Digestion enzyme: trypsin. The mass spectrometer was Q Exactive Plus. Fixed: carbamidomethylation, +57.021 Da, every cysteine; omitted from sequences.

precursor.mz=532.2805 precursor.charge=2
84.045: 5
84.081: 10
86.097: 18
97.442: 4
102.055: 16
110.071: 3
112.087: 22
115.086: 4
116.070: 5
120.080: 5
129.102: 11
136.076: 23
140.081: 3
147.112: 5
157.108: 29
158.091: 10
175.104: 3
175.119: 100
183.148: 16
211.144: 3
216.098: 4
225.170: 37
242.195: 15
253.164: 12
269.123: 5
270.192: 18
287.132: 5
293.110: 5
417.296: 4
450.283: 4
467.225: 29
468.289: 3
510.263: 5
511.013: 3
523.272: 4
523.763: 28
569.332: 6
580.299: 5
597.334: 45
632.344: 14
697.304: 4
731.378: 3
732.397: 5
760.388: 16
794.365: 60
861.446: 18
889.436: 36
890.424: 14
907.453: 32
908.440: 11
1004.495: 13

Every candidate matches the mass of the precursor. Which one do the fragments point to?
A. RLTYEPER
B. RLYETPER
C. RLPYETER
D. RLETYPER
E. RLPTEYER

E, peptide RLPTEYER. b and y ions matched: 6 for A, 6 for B, 7 for C, 6 for D and 10 for E.

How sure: very strong, 99%
Interpreted peaks: Imm-E-H2O = 84.045 | Imm-L/I = 86.097 | Imm-E = 102.055 | Imm-R-NH3 = 112.087 | Imm-Y = 136.076 | y1-H2O = 157.108 | y1-NH3 = 158.091 | y1 = 175.119 | internal LP-CO = 183.148 | internal LP = 211.144 | a2 = 242.195 | b2-NH3 = 253.164 | b2 = 270.192 | y2-NH3 = 287.132 | internal EY = 293.110 | b4-H2O = 450.283 | y3 = 467.225 | b4 = 468.289 | p-H2O++ = 523.272 | p-NH3++ = 523.763 | b5-NH3 = 580.299 | b5 = 597.334 | y5 = 697.304 | a6 = 732.397 | b6 = 760.388 | y6 = 794.365 | a7 = 861.446 | b7 = 889.436 | y7-NH3 = 890.424 | y7 = 907.453